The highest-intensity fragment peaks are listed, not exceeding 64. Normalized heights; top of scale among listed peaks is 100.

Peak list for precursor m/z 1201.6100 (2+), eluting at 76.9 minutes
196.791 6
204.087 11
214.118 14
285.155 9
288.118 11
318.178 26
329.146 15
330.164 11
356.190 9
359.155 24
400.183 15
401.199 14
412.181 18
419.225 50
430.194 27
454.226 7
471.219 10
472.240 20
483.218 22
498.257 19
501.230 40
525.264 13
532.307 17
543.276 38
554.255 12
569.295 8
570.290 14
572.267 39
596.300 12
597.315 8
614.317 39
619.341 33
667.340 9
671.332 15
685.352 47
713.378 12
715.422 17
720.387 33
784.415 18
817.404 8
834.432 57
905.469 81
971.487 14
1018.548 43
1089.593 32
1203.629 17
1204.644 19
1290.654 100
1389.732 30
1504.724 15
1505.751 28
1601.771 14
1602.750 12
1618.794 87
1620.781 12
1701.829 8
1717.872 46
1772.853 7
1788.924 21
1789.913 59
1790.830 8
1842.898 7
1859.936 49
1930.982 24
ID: ITDAAAAAVNDVSNALANTSLTGNK
Reliability: 99%
Formula: C99H168N30O39; Mass error: -1.3 ppm; Intensity explained: 70%; From protein: RRM domain-containing protein (SMACR_04785, A0A8S9A4D6); Protein's organism: Sordaria macrospora; Measured neutral mass: 2401.205 Da
Peaks accounted for:
196.791 6 none
204.087 11 none
214.118 14 int(VN)
285.155 9 int(AVN)
288.118 11 int(TDA)
318.178 26 y3
329.146 15 int(VND)
330.164 11 b3
356.190 9 int(AAVN)
359.155 24 int(TDAA)
400.183 15 int(AVND)
401.199 14 b4
412.181 18 none
419.225 50 y4
430.194 27 none
454.226 7 b5-H2O
471.219 10 none
472.240 20 b5
483.218 22 none
498.257 19 none
501.230 40 none
525.264 13 b6-H2O
532.307 17 y5
543.276 38 b6
554.255 12 none
569.295 8 none
570.290 14 none
572.267 39 none
596.300 12 b7-H2O
597.315 8 none
614.317 39 b7
619.341 33 y6
667.340 9 b8-H2O
671.332 15 none
685.352 47 b8
713.378 12 none
715.422 17 none
720.387 33 y7
784.415 18 b9
817.404 8 y8-NH3
834.432 57 y8
905.469 81 y9
971.487 14 none
1018.548 43 y10
1089.593 32 y11
1203.629 17 y12
1204.644 19 none
1290.654 100 y13
1389.732 30 y14
1504.724 15 none
1505.751 28 none
1601.771 14 y16-NH3
1602.750 12 none
1618.794 87 y16
1620.781 12 none
1701.829 8 none
1717.872 46 y17
1772.853 7 none
1788.924 21 y18
1789.913 59 none
1790.830 8 none
1842.898 7 y19-NH3
1859.936 49 y19
1930.982 24 y20

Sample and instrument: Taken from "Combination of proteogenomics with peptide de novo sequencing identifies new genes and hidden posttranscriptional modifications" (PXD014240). Biological source: Sordaria macrospora. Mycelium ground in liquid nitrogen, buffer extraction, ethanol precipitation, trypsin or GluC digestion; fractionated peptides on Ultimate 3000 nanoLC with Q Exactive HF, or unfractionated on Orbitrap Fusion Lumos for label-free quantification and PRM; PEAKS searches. Recorded for this sample: strain: R19027 (wild type); genotype: wild type; genome: PRJNA391581; material: mycelium; time: 7 days; medium: BMM liquid medium; method: trypsin digestion, pH 8. Proteins were subjected to digestion with trypsin.